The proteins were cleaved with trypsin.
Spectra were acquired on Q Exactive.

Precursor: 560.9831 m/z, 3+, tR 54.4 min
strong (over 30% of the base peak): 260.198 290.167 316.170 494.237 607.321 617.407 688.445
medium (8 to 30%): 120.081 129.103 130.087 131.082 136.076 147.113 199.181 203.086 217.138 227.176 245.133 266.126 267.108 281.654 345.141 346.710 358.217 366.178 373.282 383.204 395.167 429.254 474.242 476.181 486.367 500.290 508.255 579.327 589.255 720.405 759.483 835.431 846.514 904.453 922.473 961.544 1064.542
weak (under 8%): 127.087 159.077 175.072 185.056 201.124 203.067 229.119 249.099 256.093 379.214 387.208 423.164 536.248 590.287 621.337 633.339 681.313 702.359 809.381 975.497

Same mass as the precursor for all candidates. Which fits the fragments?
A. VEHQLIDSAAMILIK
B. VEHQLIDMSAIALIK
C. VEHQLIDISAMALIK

VEHQLIDSAAMILIK, labeled A. The matched b and y ions number 17 for A, 11 for B and 11 for C.

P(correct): 0.99
Labelled peaks: y1-H2O = 129.10; y1-NH3 = 130.09; internal SA-CO = 131.08; y1 = 147.11; internal SA = 159.08; internal DS-CO = 175.07; internal DS-H2O = 185.06; internal LI-CO = 199.18; a2 = 201.12; internal DS = 203.07; internal AM = 203.09; internal MI-CO = 217.14; internal LI = 227.18; b2 = 229.12; internal MI = 245.13; internal EH-H2O = 249.10; y2 = 260.20; internal HQ = 266.13; internal EH = 267.11; internal AMI = 316.17; internal DSAA = 345.14; internal MIL = 358.22; b3 = 366.18; y3 = 373.28; internal AAMI = 387.21; internal EHQ = 395.17; internal AMIL = 429.25; y4 = 486.37; b4 = 494.24; internal EHQL = 508.26; a5 = 579.33; b5 = 607.32; y5 = 617.41; y6 = 688.45; b6 = 720.41; y7 = 759.48; b7 = 835.43; y8 = 846.51; b8-H2O = 904.45; b8 = 922.47; y9 = 961.54; b9-H2O = 975.50; b10 = 1064.54